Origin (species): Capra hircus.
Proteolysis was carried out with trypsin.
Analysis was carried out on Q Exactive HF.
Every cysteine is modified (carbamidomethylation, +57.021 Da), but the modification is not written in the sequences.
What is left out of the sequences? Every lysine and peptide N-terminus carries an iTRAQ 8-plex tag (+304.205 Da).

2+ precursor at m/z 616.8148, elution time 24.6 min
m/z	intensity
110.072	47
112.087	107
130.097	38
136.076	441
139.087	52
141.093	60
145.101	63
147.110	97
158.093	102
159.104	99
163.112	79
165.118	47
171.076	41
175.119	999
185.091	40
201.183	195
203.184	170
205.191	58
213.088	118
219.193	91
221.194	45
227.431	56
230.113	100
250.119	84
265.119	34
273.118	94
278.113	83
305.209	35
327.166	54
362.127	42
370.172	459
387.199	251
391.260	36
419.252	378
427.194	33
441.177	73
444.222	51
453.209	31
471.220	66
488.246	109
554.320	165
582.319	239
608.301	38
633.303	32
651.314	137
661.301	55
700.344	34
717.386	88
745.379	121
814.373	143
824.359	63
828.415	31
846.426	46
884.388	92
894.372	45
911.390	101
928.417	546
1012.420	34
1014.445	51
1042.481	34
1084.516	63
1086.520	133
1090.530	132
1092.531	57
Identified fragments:
* 112.087 = immonium R-NH3
* 136.076 = immonium Y
* 158.093 = y1-NH3+
* 175.119 = y1+
* 185.091 = int. PD-CO
* 213.088 = int. PD
* 265.119 = int. YT
* 273.118 = y2-NH3+
* 370.172 = y3-NH3+
* 387.199 = y3+
* 391.260 = a1+
* 419.252 = b1+
* 471.220 = y4-NH3+
* 488.246 = y4+
* 554.320 = a2+
* 582.319 = b2+
* 608.301 = parent-NH3++
* 633.303 = y5-H2O+
* 651.314 = y5+
* 717.386 = a3+
* 745.379 = b3+
* 814.373 = y6+
* 828.415 = b4-H2O+
* 846.426 = b4+
ID: NYYTPDR (confidence 98%)
Mods: only the fixed ones
Molecular formula: C48[13C]7H81N14[15N]O17
Calculated monoisotopic mass: 1231.6140 Da
Explained intensity: 57%
Cleavages seen: 5 of 6
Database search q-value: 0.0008
Observed mass: 1231.615 Da